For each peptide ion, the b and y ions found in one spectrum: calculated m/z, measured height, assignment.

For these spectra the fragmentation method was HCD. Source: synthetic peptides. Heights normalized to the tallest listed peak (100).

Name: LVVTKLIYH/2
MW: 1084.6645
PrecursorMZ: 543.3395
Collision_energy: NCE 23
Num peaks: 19
156.077 50 y1
213.160 84 b2
312.228 12 b3
319.140 24 y2
337.205 3 y5^2
387.729 7 y6^2
413.276 7 b4
432.224 10 y3
437.263 100 y7^2
486.797 33 y8^2
541.371 4 b5
545.308 20 y4
654.455 9 b6
673.403 17 y5
767.539 12 b7
774.451 50 y6
873.519 83 y7
930.602 14 b8
972.588 4 y8

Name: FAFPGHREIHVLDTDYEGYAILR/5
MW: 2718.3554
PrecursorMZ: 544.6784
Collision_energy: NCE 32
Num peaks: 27
175.119 18 y1
201.147 2 y3^2
219.113 22 b2
236.666 2 y4^2
288.203 30 y2
318.197 6 y5^2
346.708 1 y6^2
366.181 4 b3
401.287 49 y3
463.234 1 b4
472.324 100 y4
507.265 3 b13^3
579.290 13 b15^3
596.804 17 b10^2
635.388 21 y5
646.338 15 b11^2
692.409 56 y6
702.880 10 b12^2
760.394 22 b13^2
810.918 2 b14^2
821.452 5 y7
868.431 89 b15^2
949.963 12 b16^2
1042.995 7 b18^2
1055.542 3 b9
1192.601 2 b10
1291.669 1 b11

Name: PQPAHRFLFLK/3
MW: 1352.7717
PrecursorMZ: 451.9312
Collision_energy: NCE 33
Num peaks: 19
147.113 56 y1
204.136 1 y3^2
226.119 66 b2
260.197 24 y2
344.188 1 b6^2
407.265 9 y3
417.722 4 b7^2
474.264 10 b8^2
480.793 14 y7^2
516.311 11 y8^2
547.798 8 b9^2
564.837 100 y9^2
667.418 3 y5
823.519 5 y6
834.437 2 b7
947.521 1 b8
960.578 7 y7
1031.615 8 y8
1094.589 2 b9

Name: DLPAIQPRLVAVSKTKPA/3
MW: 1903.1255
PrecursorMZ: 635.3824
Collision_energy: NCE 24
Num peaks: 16
187.108 5 y2
229.118 15 b2
315.203 1 y3
326.171 4 b3
365.727 1 y7^2
397.208 4 b4
401.245 1 y8^2
416.250 2 y4
510.292 3 b5
631.377 2 y6
633.898 9 y12^2
697.928 11 y13^2
754.470 11 y14^2
789.988 12 y15^2
838.515 100 y16^2
859.520 3 b16^2

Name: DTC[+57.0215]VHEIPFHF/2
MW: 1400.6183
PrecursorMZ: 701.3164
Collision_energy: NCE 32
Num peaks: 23
166.086 20 y1
217.082 8 b2
303.145 100 y2
377.113 26 b3
450.214 11 y3
463.730 21 y7^2
476.181 7 b4
476.713 5 b8^2
513.264 7 y8^2
547.266 82 y4
593.279 12 y9^2
613.240 27 b5
618.777 14 b10^2
643.803 9 y10^2
660.350 20 y5
742.282 62 b6
789.393 12 y6
855.367 77 b7
926.452 32 y7
952.419 10 b8
1025.520 8 y8
1099.488 41 b9
1185.551 2 y9

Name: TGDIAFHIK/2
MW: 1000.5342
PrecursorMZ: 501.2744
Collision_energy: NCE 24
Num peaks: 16
147.113 54 y1
159.076 52 b2
260.197 27 y2
274.103 77 b3
387.187 24 b4
397.256 15 y3
422.240 30 y7^2
450.751 33 y8^2
458.225 22 b5
544.324 30 y4
615.361 100 y5
728.445 30 y6
742.352 16 b7
843.472 32 y7
855.436 15 b8
900.494 15 y8